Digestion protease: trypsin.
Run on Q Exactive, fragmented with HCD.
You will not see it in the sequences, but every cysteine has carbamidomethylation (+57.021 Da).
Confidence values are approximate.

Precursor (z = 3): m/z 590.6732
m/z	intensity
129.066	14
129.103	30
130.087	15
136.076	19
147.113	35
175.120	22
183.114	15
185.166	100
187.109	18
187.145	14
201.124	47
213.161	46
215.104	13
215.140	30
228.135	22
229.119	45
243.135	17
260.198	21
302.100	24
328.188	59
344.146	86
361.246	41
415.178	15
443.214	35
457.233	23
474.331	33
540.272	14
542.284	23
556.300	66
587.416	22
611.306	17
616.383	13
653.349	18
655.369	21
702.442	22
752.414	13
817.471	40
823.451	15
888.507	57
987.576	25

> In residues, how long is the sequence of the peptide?
Residues: 16.

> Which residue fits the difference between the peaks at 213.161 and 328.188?
Measured gap 115.027 versus residue mass 115.027: a match to aspartate (D).

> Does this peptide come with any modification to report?
No.

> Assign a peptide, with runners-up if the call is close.
#1 VIDLDVQVADDILTIK | 0.99

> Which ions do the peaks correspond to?
- 185.17: a2+
- 344.15: internal DLD
- 556.30: b5+
- 328.19: b3+
- 888.51: y8+
- 201.12: internal ID-CO
- 213.16: b2+
- 229.12: internal ID
- 361.25: y3+
- 817.47: y7+
- 443.21: internal DLDV
- 147.11: y1+
- 474.33: y4+
- 129.10: y1-H2O+
- 215.14: internal LT
- 987.58: y9+
- 302.10: internal ADD
- 457.23: internal IDLD
- 587.42: y5+
- 228.14: internal VQ
- 702.44: y6+
- 260.20: y2+
- 655.37: b6+
- 187.11: internal DV-CO
- 130.09: y1-NH3+
- 187.15: internal LT-CO
- 215.10: internal DV

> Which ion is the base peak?
m/z 185.166 corresponds to a2+, i.e. the first 2 residues (VI), charge 1+, minus CO.